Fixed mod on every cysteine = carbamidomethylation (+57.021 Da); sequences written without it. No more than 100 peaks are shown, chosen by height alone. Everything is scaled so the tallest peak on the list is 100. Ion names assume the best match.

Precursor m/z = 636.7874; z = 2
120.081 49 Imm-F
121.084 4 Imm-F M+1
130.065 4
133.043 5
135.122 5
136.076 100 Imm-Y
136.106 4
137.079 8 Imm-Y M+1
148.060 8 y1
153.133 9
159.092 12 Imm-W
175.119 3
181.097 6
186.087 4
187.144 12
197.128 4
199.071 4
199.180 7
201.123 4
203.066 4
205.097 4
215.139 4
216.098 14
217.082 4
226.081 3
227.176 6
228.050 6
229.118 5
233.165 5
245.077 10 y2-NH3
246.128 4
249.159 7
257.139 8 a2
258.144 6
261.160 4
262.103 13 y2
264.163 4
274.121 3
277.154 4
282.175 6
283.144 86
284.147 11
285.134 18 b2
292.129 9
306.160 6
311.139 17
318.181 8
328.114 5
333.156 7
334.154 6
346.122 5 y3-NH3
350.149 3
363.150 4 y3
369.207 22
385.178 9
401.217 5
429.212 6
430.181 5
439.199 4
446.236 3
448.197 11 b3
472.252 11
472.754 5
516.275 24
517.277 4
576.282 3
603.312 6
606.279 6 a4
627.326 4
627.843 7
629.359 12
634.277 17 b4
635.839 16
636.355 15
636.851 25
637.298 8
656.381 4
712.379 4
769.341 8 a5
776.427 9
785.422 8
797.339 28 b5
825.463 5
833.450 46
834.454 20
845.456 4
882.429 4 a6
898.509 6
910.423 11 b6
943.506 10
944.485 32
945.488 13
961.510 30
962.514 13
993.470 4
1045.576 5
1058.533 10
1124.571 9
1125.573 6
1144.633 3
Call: HFYWYLTNE
Confidence in the match: almost certain
Alternatives: none
Chemical formula: C63H77N13O16
Calculated mass: 1271.5611 Da
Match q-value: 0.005
Observed mass: 1271.560 Da
Peptide ends: one end was not made by the enzyme

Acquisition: The analysed material came from Homo sapiens. Sample conditions: material: kidney cells; treatment: proteasome inhibitor MG132; dose: 1 mM; time: 16 hours; medium: SILAC DMEM with 10% dialyzed fetal bovine serum; extract: K-ε-GG ubiquitin remnant peptide enrichment; method: SILAC (heavy Arg10/Lys6 vs light), Orbitrap Elite; silac mix: ASB11 overexpression (heavy) vs empty vector (light). Digest: trypsin. The peptide ions were fragmented by HCD.